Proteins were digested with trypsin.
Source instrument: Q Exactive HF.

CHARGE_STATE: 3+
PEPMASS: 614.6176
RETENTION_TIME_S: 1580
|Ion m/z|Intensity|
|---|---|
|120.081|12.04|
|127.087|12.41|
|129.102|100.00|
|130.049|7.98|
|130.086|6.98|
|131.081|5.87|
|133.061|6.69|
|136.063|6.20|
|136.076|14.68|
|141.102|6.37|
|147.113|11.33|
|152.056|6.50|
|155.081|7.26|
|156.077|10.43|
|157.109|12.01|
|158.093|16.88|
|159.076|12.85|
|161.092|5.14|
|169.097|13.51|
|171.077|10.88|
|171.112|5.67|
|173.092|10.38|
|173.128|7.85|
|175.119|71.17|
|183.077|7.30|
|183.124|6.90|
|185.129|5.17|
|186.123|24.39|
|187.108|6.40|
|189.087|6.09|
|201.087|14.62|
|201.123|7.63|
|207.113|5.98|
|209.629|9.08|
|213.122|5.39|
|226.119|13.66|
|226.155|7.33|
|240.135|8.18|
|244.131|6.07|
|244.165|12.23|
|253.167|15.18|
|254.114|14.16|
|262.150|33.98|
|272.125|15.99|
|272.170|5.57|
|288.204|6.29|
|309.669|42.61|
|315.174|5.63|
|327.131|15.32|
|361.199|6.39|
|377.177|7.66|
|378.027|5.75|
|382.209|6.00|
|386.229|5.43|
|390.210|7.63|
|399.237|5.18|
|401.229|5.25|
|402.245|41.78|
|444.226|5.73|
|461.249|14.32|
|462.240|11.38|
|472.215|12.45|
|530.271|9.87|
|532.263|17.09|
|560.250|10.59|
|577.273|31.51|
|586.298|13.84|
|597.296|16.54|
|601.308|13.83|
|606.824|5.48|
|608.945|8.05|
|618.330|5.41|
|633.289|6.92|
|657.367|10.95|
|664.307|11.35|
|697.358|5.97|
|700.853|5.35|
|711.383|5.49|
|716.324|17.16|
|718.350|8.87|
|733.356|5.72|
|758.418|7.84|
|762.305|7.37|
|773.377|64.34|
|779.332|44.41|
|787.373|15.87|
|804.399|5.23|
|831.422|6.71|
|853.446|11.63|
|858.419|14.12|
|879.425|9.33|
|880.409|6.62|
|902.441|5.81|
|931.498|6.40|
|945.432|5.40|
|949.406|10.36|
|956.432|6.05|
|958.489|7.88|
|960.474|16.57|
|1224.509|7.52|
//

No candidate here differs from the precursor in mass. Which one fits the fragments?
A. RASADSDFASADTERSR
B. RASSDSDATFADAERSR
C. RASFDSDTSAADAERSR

C

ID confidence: near certain
Explained peaks: 175.119 -> y1+, 779.332 -> b7+, 309.669 -> y5++, 262.150 -> y2+, 577.273 -> b5+, 716.324 -> y6-NH3+, 532.263 -> y10++, 158.093 -> b3++, 787.373 -> y7-NH3+, 601.308 -> y5-NH3+, 472.215 -> internal DAER, 120.081 -> immonium F, 157.109 -> y1-H2O+, 462.240 -> b4+, 664.307 -> b6+, 560.250 -> b5-NH3+, 949.406 -> b9-H2O+, 530.271 -> y4-NH3+, 209.629 -> y3++, 608.945 -> parent-NH3+++, 1224.509 -> b12+, 762.305 -> b7-NH3+, 633.289 -> y12++, 733.356 -> y6+, 315.174 -> b3+, 618.330 -> y5+, 945.432 -> y9-NH3+, 401.229 -> y3-NH3+, 804.399 -> y7+
Likely also present: IREIQEASGAR, 2+, precursor 615.33. Ions: 390.210 -> y4+, 399.237 -> b3+, 461.249 -> y5+, 718.350 -> y7+, 960.474 -> y9+